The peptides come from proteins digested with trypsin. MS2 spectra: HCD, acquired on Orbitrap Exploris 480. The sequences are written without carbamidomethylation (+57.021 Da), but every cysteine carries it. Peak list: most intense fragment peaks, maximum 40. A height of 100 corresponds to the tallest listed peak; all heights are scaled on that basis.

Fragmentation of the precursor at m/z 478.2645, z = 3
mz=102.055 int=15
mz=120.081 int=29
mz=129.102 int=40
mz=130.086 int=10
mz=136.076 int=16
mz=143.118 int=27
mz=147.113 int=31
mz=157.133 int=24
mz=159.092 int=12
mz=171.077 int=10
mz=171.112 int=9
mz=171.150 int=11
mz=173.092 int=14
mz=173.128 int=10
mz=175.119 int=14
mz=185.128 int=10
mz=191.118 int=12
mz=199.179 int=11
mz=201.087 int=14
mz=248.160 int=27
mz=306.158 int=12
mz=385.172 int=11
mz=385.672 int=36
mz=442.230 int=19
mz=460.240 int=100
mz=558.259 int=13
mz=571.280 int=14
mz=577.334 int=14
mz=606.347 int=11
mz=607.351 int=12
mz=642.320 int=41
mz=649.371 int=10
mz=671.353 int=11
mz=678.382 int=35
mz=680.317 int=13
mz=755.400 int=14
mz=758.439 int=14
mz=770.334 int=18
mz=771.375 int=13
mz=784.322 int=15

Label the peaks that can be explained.
y1+ = 147.113, y5+ = 577.334, y6+ = 678.382, b2+ = 171.112, b5+ = 571.280, b6+ = 642.320, b7+ = 755.400, y1-H2O+ = 129.102, y1-NH3+ = 130.086, a2+ = 143.118, immonium E = 102.055, immonium Y = 136.076

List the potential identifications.
GLRDEALTGPLYK
Confidence in the match: almost certain, 99%

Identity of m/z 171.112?
The peak at m/z 171.112 is assigned to b2+, which represents the first 2 residues (GL), charge 1+.